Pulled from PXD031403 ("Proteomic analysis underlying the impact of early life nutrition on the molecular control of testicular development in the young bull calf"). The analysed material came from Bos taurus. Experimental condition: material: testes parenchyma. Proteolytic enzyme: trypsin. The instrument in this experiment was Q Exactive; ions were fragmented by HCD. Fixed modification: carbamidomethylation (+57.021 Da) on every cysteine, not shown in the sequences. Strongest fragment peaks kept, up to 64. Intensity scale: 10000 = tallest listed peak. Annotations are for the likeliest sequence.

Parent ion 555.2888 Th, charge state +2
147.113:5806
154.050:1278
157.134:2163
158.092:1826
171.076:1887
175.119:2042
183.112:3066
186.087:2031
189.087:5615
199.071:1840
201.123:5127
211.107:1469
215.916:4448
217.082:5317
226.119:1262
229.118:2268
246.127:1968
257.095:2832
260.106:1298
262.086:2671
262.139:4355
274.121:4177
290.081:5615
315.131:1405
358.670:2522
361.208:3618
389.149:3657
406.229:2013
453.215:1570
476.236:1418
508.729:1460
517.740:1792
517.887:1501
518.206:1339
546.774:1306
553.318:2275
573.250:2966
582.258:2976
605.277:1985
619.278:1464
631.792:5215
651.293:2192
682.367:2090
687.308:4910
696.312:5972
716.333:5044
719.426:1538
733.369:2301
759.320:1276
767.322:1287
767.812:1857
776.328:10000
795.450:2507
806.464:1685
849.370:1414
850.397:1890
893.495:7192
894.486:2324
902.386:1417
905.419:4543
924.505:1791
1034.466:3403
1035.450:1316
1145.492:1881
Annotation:
- y1 +K, 147.11
- y4 +TAS, 406.23
- y7 +TLV, 719.43
- y8 +S, 806.46
- y9 +S, 893.50
- b2 +SE, 217.08
- b6, 605.28
- b2-H2O, 199.07
- a2, 189.09
- prec-NH3++, 546.77
Peptide call: SESSTLVTASK, 99%
Molecular formula: C45H80N12O20 | Monoisotopic mass: 1108.5612 Da | Backbone bonds with an ion: 6 of 10 | From protein: WD repeat-containing protein 75 (WDR75, A0A3Q1MDP7) | Location: 481-491 | Organism: Bos taurus